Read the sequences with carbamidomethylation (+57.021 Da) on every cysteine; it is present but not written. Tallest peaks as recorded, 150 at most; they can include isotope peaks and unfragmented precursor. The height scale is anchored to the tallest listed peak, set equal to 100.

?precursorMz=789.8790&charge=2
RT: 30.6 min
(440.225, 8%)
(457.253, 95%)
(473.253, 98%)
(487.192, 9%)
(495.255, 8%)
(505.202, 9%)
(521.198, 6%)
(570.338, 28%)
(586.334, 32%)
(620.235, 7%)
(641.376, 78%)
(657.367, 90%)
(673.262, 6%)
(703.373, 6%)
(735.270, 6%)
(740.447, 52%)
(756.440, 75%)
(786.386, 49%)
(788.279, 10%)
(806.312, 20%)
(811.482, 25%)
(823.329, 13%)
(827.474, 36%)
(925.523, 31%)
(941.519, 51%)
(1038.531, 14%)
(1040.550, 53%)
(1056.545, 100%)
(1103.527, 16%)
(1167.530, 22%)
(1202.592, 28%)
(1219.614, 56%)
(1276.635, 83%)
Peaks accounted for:
- 473.253: y5
- 505.202: b6-H2O
- 586.334: y6
- 620.235: b7-H2O
- 657.367: y7
- 735.270: b8-NH3
- 756.440: y8
- 823.329: b9
- 827.474: y9
- 941.519: y10
- 1038.531: y11-H2O
- 1056.545: y11
- 1202.592: y12-NH3
- 1219.614: y12
- 1276.635: y13
Top candidate: GGSTGYDNAVALP(+15.99)AGGR
ID confidence: tentative, 45%
Runners-up: nothing close
Observed mass: 1577.743 Da

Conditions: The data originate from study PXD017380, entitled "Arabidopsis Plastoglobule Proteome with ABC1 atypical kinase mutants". Sample: Arabidopsis thaliana. Sample conditions: strain: Col-0; time: 2.5 weeks growth; medium: soil, 16 hour photoperiod. The digestion used trypsin. The spectra were recorded on Q Exactive.